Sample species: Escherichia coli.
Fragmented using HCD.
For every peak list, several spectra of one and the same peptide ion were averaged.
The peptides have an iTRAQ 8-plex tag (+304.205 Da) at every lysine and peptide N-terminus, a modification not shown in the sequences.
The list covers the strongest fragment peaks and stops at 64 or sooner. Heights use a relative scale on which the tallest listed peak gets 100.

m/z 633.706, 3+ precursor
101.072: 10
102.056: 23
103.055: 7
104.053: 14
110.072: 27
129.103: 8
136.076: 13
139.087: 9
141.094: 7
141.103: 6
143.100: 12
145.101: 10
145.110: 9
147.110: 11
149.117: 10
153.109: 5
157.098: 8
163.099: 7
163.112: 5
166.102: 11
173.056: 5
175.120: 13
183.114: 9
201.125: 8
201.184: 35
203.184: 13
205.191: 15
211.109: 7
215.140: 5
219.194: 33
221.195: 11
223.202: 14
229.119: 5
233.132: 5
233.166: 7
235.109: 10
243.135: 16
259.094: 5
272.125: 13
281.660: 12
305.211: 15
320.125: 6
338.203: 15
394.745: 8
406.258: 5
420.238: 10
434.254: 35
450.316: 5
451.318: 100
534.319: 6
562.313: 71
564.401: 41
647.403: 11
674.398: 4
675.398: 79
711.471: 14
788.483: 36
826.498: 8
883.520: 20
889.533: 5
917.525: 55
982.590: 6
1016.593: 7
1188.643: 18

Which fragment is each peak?
451.318  y1
564.401  y2
711.471  y3
826.498  y4
883.520  y5
982.590  y6
434.254  b1
562.313  b2
675.398  b3
788.483  b4
917.525  b5
1016.593  b6
1188.643  b8
406.258  a1
534.319  a2
647.403  a3
889.533  a5
129.103  int. VG-CO
157.098  int. VG
173.056  int. GD
201.125  int. EV-CO
211.109  int. EV-H2O
215.140  int. LE-CO
229.119  int. EV
243.135  int. LE
272.125  int. VGD
320.125  int. GDF
101.072  imm Q
102.056  imm E
305.211  cleaved tag

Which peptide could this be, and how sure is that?
EQLLEVGDFLK (confidence 0.99)